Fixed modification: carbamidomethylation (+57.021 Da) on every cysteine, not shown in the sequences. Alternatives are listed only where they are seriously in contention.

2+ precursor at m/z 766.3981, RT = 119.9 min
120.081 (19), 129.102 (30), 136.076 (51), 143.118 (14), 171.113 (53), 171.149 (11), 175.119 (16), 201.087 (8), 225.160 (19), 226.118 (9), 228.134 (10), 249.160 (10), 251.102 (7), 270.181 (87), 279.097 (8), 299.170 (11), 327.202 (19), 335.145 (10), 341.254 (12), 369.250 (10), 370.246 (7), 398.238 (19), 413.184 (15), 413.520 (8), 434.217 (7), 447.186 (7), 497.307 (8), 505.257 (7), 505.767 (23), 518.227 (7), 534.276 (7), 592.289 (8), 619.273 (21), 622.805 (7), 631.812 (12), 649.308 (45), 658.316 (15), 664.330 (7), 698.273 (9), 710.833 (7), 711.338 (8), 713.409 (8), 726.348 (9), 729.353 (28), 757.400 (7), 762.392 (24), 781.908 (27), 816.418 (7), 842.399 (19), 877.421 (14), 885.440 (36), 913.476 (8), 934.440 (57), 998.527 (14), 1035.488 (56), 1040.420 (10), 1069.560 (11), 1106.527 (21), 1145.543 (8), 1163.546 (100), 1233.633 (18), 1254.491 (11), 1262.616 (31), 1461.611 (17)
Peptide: VAVVGATGDIGSAVCR (0.99)
Formula: C63H110N20O22S; Monoisotopic mass: 1530.7824 Da; Precursor error: -0.5 ppm; Backbone bonds with an ion: 14 of 15; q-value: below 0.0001; Observed mass: 1530.782 Da; Stretches of unproven order: V1-A2
Identified fragments: 175.119 y1, 335.145 y2, 434.217 y3, 505.257 y4, 592.289 y5, 649.308 y6, 762.392 y7, 877.421 y8, 934.440 y9, 1035.488 y10, 1106.527 y11, 1163.546 y12, 1262.616 y13, 631.812 y13^2, 171.113 b2, 270.181 b3, 369.250 b4, 497.307 b6, 1145.543 y12-H2O, 622.805 y13-H2O^2, 143.118 a2, 341.254 a4, 228.134 int(VGA), 327.202 int(AVVG)

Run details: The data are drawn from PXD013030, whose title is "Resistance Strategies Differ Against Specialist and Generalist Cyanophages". Sample conditions: organism: Synechococcus; treatment: uninfected. The peptides result from digestion with trypsin. The fragmentation method was HCD, and the measurements were made on Q Exactive.